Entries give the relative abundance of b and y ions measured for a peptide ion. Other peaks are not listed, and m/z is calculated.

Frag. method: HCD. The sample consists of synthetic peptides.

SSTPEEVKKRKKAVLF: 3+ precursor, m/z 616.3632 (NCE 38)
m/z 786.485; intensity 1000; ann y13++
m/z 166.086; intensity 400; ann y1+
m/z 175.071; intensity 300; ann b2+
m/z 279.170; intensity 270; ann y2+
m/z 737.959; intensity 260; ann y12++
m/z 673.438; intensity 230; ann y11++
m/z 837.009; intensity 120; ann y14++
m/z 608.916; intensity 100; ann y10++
m/z 989.662; intensity 90; ann y8+
m/z 1117.757; intensity 90; ann y9+
m/z 861.567; intensity 60; ann y7+
m/z 577.371; intensity 50; ann y5+
m/z 1216.825; intensity 50; ann y10+
m/z 559.382; intensity 40; ann y9++
m/z 1345.868; intensity 40; ann y11+
m/z 705.466; intensity 30; ann y6+
m/z 784.960; intensity 30; ann b14++
m/z 880.525; intensity 30; ann y15++
m/z 276.119; intensity 20; ann b3+
m/z 841.502; intensity 20; ann b15++
m/z 1474.910; intensity 20; ann y12+
m/z 495.335; intensity 10; ann y8++

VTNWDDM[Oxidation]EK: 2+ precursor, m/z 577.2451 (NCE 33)
m/z 653.245; intensity 1000; ann y5+
m/z 839.324; intensity 790; ann y6+
m/z 953.367; intensity 700; ann y7+
m/z 201.123; intensity 510; ann b2+
m/z 538.218; intensity 510; ann y4+
m/z 1054.415; intensity 360; ann y8+
m/z 423.191; intensity 320; ann y3+
m/z 276.155; intensity 120; ann y2+
m/z 147.113; intensity 110; ann y1+
m/z 315.166; intensity 70; ann b3+
m/z 420.166; intensity 40; ann y6++
m/z 477.187; intensity 30; ann y7++
m/z 527.711; intensity 30; ann y8++

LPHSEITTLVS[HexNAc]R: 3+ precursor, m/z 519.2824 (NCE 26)
m/z 677.383; intensity 1000; ann y4+
m/z 564.299; intensity 90; ann y3+
m/z 348.203; intensity 40; ann b3+
m/z 778.409; intensity 40; ann b7+
m/z 211.144; intensity 20; ann b2+
m/z 465.230; intensity 20; ann y2+
m/z 879.457; intensity 20; ann b8+

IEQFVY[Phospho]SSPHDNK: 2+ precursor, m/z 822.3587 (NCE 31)
m/z 1027.388; intensity 1000; ann y8+
m/z 610.294; intensity 730; ann y5+
m/z 371.193; intensity 710; ann b3+
m/z 1126.456; intensity 700; ann y9+
m/z 1273.525; intensity 650; ann y10+
m/z 692.284; intensity 520; ann b11++
m/z 784.358; intensity 490; ann y7+
m/z 243.134; intensity 410; ann b2+
m/z 261.156; intensity 270; ann y2+
m/z 697.326; intensity 210; ann y6+
m/z 518.261; intensity 190; ann b4+
m/z 376.183; intensity 170; ann y3+
m/z 637.266; intensity 160; ann y10++
m/z 563.732; intensity 150; ann y9++
m/z 513.242; intensity 130; ann y4+
m/z 617.329; intensity 70; ann b5+
m/z 701.295; intensity 70; ann y11++
m/z 1383.562; intensity 70; ann b11+
m/z 514.198; intensity 60; ann y8++
m/z 147.113; intensity 30; ann y1+
m/z 765.817; intensity 30; ann y12++
m/z 860.359; intensity 30; ann b6+
m/z 1268.535; intensity 20; ann b10+

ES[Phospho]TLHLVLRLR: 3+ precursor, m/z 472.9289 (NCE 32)
m/z 453.803; intensity 1000; ann y7++
m/z 385.274; intensity 470; ann y6++
m/z 510.345; intensity 260; ann y8++
m/z 328.732; intensity 150; ann y5++
m/z 560.869; intensity 110; ann y9++
m/z 175.119; intensity 80; ann y1+
m/z 656.457; intensity 40; ann y5+
m/z 279.198; intensity 30; ann y4++
m/z 288.203; intensity 30; ann y2+
m/z 769.541; intensity 20; ann y6+
m/z 557.388; intensity 10; ann y4+

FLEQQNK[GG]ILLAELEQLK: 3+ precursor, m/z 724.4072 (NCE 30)
m/z 830.462; intensity 1000; ann y7+
m/z 943.546; intensity 730; ann y8+
m/z 1056.630; intensity 490; ann y9+
m/z 759.425; intensity 460; ann y6+
m/z 261.160; intensity 320; ann b2+
m/z 630.382; intensity 250; ann y5+
m/z 517.298; intensity 180; ann y4+
m/z 501.754; intensity 170; ann b7++
m/z 1002.500; intensity 150; ann b7+
m/z 388.255; intensity 110; ann y3+
m/z 390.202; intensity 110; ann b3+
m/z 558.296; intensity 110; ann b8++
m/z 646.320; intensity 100; ann b5+
m/z 1115.584; intensity 100; ann b8+
m/z 1169.714; intensity 90; ann y10+
m/z 956.512; intensity 80; ann b15++
m/z 147.113; intensity 60; ann y1+
m/z 260.197; intensity 60; ann y2+
m/z 518.261; intensity 60; ann b4+
m/z 614.838; intensity 60; ann b9++
m/z 956.031; intensity 60; ann y15++
m/z 1228.668; intensity 50; ann b9+
m/z 1012.573; intensity 30; ann y16++
m/z 472.277; intensity 20; ann y8++
m/z 827.962; intensity 20; ann b13++
m/z 891.510; intensity 20; ann y14++

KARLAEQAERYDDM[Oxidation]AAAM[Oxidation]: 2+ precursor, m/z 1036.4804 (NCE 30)
m/z 773.884; intensity 1000; ann b13++
m/z 716.371; intensity 590; ann b12++
m/z 953.957; intensity 110; ann b17++
m/z 669.404; intensity 80; ann b6+
m/z 997.543; intensity 70; ann b9+
m/z 356.240; intensity 40; ann b3+
m/z 918.439; intensity 40; ann b16++
m/z 526.200; intensity 30; ann y5+
m/z 166.053; intensity 20; ann y1+
m/z 237.090; intensity 20; ann y2+
m/z 577.325; intensity 20; ann b10++
m/z 641.227; intensity 20; ann y6+
m/z 658.857; intensity 20; ann b11++
m/z 847.402; intensity 20; ann b14++
m/z 882.920; intensity 20; ann b15++
m/z 1075.418; intensity 20; ann y9+
m/z 308.127; intensity 10; ann y3+
m/z 469.325; intensity 10; ann b4+
m/z 1431.734; intensity 10; ann b12+